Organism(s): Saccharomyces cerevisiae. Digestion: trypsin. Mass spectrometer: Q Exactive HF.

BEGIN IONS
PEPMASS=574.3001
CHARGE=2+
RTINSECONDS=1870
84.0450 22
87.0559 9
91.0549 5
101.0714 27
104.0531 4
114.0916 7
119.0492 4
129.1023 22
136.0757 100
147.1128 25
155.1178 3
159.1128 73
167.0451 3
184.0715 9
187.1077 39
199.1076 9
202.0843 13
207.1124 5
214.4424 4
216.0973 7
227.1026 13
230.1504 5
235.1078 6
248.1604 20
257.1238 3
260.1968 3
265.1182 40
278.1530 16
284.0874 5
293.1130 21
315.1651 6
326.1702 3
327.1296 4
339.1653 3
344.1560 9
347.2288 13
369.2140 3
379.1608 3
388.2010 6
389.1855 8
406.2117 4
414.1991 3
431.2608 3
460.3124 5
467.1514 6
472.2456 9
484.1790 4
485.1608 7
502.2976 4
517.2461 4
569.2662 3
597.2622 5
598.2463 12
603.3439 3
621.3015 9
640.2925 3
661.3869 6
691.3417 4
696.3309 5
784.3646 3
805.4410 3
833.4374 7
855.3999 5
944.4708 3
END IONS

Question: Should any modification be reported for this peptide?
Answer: No reportable modification.

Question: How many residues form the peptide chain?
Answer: Its length is 11 residues.

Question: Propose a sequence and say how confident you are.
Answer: SVQGDSNLVTK
Confidence: 0.99
Competing matches: nothing close

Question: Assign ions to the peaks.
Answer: y1+ 147.11, y2+ 248.16, y3+ 347.23, y4+ 460.31, y6+ 661.39, y8+ 833.44, b2+ 187.11, b3+ 315.17, y1-H2O+ 129.10, y2-H2O+ 230.15, y9-NH3+ 944.47, y9-H2O++ 472.25, a2+ 159.11, imm. Q-NH3 84.05, imm. N 87.06, imm. Q 101.07

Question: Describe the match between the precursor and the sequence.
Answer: Calculated m/z 574.3013 implies an error of -2.1 ppm.

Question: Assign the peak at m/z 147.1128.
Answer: m/z 147.1128 is labelled y1+, which refers to the last residue (K), charge 1+.